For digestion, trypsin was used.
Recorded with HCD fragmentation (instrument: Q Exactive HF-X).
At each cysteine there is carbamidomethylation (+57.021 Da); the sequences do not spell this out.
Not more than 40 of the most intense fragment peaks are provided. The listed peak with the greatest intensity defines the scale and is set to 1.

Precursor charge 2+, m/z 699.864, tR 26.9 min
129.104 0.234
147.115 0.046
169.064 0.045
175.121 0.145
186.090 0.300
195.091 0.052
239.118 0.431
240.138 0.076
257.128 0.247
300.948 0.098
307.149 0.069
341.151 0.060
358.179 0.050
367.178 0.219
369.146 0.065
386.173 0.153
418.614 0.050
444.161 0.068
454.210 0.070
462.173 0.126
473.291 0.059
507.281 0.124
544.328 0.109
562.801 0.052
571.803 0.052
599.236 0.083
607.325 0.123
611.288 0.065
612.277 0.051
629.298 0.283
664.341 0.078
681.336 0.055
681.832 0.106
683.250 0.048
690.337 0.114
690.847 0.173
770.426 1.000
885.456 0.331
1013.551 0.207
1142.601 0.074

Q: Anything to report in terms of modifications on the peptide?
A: No modifications to list.

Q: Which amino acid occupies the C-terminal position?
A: R, that is, arginine.

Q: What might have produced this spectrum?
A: ANAEKDPEAGLQR (0.99)

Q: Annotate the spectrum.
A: 169.064 b2-NH3, 175.121 y1, 186.090 b2, 239.118 b3-H2O, 257.128 b3, 358.179 a4, 369.146 b4-NH3, 386.173 b4, 473.291 y4, 507.281 y9^2, 544.328 y5, 562.801 y10-H2O^2, 571.803 y10^2, 607.325 y11^2, 611.288 b6-H2O, 612.277 b6-NH3, 629.298 b6, 664.341 y12^2, 770.426 y7, 885.456 y8, 1013.551 y9, 1142.601 y10

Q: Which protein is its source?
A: Divergent PAP2 family protein (BTBSAS_220013, A0A1D2L1H4, Brochothrix thermosphacta), residues 115 to 127.